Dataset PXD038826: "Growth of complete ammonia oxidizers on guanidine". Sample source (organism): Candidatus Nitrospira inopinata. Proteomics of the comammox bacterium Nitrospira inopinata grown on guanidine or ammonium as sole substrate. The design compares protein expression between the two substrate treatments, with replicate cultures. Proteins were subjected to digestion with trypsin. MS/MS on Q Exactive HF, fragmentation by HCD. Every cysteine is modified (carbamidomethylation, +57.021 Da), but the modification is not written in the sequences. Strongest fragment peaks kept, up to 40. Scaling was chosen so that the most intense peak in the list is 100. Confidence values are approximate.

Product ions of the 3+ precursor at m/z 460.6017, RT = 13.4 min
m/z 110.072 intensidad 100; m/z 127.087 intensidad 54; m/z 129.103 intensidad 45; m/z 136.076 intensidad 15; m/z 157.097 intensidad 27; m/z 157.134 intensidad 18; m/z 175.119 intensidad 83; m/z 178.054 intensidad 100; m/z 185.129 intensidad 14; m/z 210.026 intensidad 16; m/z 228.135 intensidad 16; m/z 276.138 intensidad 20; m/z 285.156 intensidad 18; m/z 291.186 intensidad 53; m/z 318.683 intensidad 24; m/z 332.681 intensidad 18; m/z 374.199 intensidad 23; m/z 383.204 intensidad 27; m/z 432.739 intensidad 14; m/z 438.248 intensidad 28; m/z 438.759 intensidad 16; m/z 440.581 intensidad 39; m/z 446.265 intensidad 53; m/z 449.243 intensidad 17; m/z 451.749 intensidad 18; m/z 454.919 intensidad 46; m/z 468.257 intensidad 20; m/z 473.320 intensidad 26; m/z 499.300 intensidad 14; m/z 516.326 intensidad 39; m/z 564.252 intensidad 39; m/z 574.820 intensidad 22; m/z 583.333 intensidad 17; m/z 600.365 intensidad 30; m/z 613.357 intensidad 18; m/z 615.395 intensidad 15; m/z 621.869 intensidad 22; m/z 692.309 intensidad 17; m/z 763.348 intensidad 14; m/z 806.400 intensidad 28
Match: HQRELTVAVK[Carbamyl]R
How sure: 90%
Mods: carbamylation on K10
Elemental formula: C58H102N22O17
Precursor error: +2.9 ppm
Matched intensity: 34%
Source protein: Small ribosomal subunit protein bS18 (rpsR, A0A0S4KPX8)
Protein positions: 62-72
Neutral mass: 1378.783 Da
Order not fixed by the main ion series: Q2-E4, V9-K10
Peak annotations:
110.072: H immonium
175.119: y1
276.138: b4^2+
332.681: b5^2+
374.199: b6-H2O^2+
383.204: b6^2+
432.739: b7^2+
468.257: b8^2+
499.300: y4-NH3
516.326: y4
613.357: y10-NH3^2+
615.395: y5
621.869: y10^2+